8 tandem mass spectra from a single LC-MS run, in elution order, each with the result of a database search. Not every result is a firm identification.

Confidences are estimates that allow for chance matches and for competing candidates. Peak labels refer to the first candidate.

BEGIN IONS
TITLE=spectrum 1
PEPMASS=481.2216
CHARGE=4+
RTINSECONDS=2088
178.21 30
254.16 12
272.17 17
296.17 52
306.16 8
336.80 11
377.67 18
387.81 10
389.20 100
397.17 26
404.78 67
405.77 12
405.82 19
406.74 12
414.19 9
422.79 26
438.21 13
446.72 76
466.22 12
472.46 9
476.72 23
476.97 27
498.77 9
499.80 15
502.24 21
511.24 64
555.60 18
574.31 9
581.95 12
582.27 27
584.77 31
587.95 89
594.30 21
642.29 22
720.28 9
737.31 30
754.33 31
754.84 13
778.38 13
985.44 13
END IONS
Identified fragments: 272.17 y2, 296.17 y4(2+), 389.20 y6(2+), 446.72 y7(2+), 584.77 y9(2+), 642.29 y10(2+), 754.84 y12(2+), 555.60 y13(3+), 587.95 y14(3+), 414.19 b3, 511.24 b4, 754.33 b6, 377.67 b6(2+), 254.16 y2-18, 574.31 y4-17, 438.21 y7-17(2+), 502.24 y8-18(2+), 397.17 b3-17, 737.31 b6-17, 476.72 prec-18(4+), 476.97 prec-17(4+), 594.30 int. PRPQD
ID: C[Carbamidomethyl]PRPQDFEN[Deamidated]GEYRPR
Est. probability: 99%
Alternative assignments: none close
Precursor error: +1.9 ppm | Cleavages seen: 10 of 14

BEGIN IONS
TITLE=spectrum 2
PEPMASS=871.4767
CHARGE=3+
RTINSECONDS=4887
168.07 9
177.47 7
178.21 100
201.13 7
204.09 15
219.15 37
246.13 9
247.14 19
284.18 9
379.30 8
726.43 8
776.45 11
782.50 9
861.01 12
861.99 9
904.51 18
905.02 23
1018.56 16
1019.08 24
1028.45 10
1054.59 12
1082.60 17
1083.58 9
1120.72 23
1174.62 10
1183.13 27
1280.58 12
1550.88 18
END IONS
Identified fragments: 284.18 y2, 782.50 y7, 1120.72 y10, 1550.88 y14, 861.01 y16(2+), 904.51 y17(2+), 1018.56 y19(2+), 1082.60 y21(2+), 1183.13 y23(2+), 247.14 b2, 1174.62 y23-17(2+), 219.15 a2, 905.02 y17(2+)+i
ID: VFSNGADLSGITEEAPLKLSKAVHK picked at isotope +1
Est. probability: 90%
Alternative assignments: none close
Cleavages seen: 9 of 24

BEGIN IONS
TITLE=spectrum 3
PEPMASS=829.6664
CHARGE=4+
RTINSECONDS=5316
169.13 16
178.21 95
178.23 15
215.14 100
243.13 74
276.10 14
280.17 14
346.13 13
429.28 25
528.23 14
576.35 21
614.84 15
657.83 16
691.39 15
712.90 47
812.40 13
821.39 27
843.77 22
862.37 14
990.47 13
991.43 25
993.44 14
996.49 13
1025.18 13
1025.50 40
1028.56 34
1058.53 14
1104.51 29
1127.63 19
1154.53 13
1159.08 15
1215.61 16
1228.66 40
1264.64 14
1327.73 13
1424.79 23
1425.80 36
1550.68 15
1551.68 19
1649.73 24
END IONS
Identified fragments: 429.28 y4, 576.35 y5, 691.39 y6, 1028.56 y9, 1127.63 y10, 1228.66 y11, 614.84 y11(2+), 1327.73 y12, 1424.79 y13, 712.90 y13(2+), 1058.53 y20(2+), 1264.64 y24(2+), 1025.18 y29(3+), 243.13 b2, 280.17 y5-17(2+), 215.14 a2, 346.13 int. ESE, 1425.80 y13+i
ID: LESEETVVLEAHDAN[Ammonia-loss]GDVPVTVTVHDFPGKK
Est. probability: 35%
Alternative assignments: none close

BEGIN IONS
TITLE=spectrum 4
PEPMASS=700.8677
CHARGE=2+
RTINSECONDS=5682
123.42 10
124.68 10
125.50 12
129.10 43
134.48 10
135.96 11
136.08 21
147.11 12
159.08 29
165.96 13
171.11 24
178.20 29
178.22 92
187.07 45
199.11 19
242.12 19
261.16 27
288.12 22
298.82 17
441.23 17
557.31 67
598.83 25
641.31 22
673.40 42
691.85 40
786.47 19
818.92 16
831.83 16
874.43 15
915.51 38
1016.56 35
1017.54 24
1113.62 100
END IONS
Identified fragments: 147.11 y1, 261.16 y2, 673.40 y6, 786.47 y7, 915.51 y8, 1016.56 y9, 1113.62 y10, 557.31 y10(2+), 187.07 b2, 288.12 b3, 129.10 y1-18, 598.83 y11-18(2+), 159.08 a2, 171.11 int. TP-28, 199.11 int. TP, 441.23 int. PTEL, 641.31 int. PTELAE
ID: DATPTELAELVNK
Est. probability: 99%
Alternative assignments: none close
Precursor error: +1.0 ppm | Cleavages seen: 8 of 12 | Source protein: Vitamin D-binding protein (GC, F6WR51)

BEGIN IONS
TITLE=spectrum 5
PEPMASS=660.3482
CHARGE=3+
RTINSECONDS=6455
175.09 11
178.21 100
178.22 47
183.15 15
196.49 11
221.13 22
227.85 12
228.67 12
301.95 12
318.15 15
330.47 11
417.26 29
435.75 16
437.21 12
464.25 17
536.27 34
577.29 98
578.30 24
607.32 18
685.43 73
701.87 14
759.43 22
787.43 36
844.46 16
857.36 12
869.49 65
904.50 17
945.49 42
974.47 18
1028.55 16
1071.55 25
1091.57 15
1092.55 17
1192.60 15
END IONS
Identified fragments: 685.43 y6, 1192.60 y10, 701.87 y12(2+), 417.26 b3, 577.29 b4, 787.43 b6, 945.49 b8, 1092.55 b9, 869.49 y7-18, 464.25 b8-18(2+), 759.43 a6
ID: RFIC[Carbamidomethyl]PLTGM[Oxidation]W[Oxidation]PINTLK
Est. probability: 40%
Alternative assignments: none close

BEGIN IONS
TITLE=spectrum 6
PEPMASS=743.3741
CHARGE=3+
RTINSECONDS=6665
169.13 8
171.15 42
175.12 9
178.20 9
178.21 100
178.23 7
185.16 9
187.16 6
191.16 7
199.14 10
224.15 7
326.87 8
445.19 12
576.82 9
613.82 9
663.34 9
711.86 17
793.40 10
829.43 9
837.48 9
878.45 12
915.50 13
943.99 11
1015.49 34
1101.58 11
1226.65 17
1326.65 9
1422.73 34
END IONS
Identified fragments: 175.12 y1, 915.50 y7, 1101.58 y8, 663.34 y10(2+), 1422.73 y11, 711.86 y11(2+), 793.40 y12(2+), 878.45 y14(2+), 1015.49 y17(2+), 199.14 b2, 171.15 a2
ID: VVGGC[Carbamidomethyl]VAYPHSWPW[Oxidation]QISLR
Est. probability: 35%
Alternative assignments: VVGGC[Carbamidomethyl]VAYPHSWP[Oxidation]WQISLR, probability 5%
Positional isomers that this scan does not fully resolve.

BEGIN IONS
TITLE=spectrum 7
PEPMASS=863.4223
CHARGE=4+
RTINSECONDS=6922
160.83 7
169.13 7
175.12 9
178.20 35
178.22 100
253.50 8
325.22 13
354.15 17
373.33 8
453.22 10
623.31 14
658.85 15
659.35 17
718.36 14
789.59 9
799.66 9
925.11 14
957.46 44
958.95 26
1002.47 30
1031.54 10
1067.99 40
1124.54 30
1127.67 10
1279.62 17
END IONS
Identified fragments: 175.12 y1, 1031.54 y8, 958.95 y16(2+), 1002.47 y17(2+), 1124.54 y19(2+), 925.11 y24(3+), 957.46 y25(3+), 354.15 b3, 453.22 b4, 658.85 b12(2+), 1067.99 b20(2+), 325.22 int. PVK
ID: C[Pyro-carbamidomethyl]LPVKPPENGKIMSGAMEPDREYYFGQVVR
Est. probability: 35%
Alternative assignments: none close

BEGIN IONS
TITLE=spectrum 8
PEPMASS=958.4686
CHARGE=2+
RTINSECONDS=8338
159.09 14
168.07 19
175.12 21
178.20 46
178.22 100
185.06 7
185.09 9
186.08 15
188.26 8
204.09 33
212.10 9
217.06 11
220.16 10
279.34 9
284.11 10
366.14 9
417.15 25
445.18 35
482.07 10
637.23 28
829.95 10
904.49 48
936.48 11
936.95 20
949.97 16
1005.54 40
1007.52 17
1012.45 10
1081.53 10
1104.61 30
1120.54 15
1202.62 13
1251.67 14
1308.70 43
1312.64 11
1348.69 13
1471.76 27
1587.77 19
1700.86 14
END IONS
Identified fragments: 175.12 y1, 904.49 y8, 1005.54 y9, 1104.61 y10, 1251.67 y11, 1308.70 y12, 1471.76 y13, 217.06 b2, 445.18 b4, 1012.45 b9
ID: M[Oxidation]S[Dehydrated]LDYGFVTPLTSMSIR
Est. probability: 55%
Alternative assignments: M[Oxidation]SLD[Dehydrated]YGFVTPLTSMSIR, probability 35%
Positional isomers that this scan does not fully resolve.

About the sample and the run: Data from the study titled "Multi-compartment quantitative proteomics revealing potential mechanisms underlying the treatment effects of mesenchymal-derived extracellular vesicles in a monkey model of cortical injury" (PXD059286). Source organism: Macaca mulatta. Conditions of this sample: material: depleted plasma; health: cortical injury of primary motor cortex; time: 14 days after injury (before second infusion). Digestion of the proteins employed trypsin. The fragmentation method was HCD, and the measurements were made on Orbitrap Fusion Lumos.